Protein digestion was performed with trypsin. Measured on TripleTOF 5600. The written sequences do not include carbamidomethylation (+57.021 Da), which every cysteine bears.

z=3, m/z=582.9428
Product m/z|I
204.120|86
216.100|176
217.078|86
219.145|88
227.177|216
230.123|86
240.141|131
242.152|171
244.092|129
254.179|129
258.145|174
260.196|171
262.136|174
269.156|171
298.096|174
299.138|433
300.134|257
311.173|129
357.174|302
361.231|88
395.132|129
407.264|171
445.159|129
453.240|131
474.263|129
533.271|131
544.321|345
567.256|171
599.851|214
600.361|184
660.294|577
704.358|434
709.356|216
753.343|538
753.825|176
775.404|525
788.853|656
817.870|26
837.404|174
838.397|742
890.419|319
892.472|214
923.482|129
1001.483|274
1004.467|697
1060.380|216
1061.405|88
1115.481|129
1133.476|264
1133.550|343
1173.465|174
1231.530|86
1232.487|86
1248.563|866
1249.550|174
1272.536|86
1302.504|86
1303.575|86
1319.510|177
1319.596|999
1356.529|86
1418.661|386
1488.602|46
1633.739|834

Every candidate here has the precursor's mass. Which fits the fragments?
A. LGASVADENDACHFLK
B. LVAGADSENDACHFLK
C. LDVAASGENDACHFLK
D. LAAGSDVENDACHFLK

Chosen: A (LGASVADENDACHFLK).

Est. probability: 0.99
Identified fragments: [(1633.739, "y15"), (1004.467, "y8"), (788.853, "y14++"), (660.294, "y11++"), (753.343, "y13++"), (775.404, "y6"), (704.358, "y5"), (1418.661, "y12"), (544.321, "y4"), (890.419, "y7"), (216.100, "internal GAS"), (258.145, "internal ASV"), (242.152, "b3"), (260.196, "y2"), (407.264, "y3"), (567.256, "y9++"), (311.173, "b4-H2O"), (1115.481, "y9-H2O")]